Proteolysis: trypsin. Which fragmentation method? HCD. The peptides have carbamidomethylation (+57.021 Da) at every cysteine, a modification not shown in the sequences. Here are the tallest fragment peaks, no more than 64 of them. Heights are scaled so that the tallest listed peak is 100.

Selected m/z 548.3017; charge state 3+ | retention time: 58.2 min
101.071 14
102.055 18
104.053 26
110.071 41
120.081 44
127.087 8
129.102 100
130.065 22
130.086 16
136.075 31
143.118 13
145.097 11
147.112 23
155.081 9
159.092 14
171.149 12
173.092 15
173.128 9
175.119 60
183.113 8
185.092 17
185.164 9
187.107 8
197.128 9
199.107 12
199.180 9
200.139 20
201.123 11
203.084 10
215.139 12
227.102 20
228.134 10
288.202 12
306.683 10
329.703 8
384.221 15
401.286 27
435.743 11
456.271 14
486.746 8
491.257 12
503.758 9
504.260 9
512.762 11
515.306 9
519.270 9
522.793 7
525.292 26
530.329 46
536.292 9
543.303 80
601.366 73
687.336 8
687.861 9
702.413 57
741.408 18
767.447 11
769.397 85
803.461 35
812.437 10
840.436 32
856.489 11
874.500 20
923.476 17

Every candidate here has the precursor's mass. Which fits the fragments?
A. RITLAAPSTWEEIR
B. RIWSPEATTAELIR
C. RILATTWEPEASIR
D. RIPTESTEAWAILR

RIWSPEATTAELIR, candidate B. Matched b and y ions stand at 3 for A, 12 for B, 2 for C and 4 for D.

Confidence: 99%
Ion assignments:
mz,ion
102.055,Imm-E
127.087,b2-NH3^2
145.097,AT-CO internal
155.081,AT-H2O internal
159.092,Imm-W
173.092,AT internal
175.119,y1
185.092,SP internal
199.107,PE-CO internal
227.102,PE internal
288.202,y2
401.286,y3
456.271,b3
512.762,b9-H2O^2
515.306,a4
525.292,b4-H2O
530.329,y4
543.303,b4
601.366,y5
702.413,y6
741.408,a6
769.397,b6
803.461,y7
812.437,a7
840.436,b7
856.489,y8-H2O
874.500,y8
923.476,b8-H2O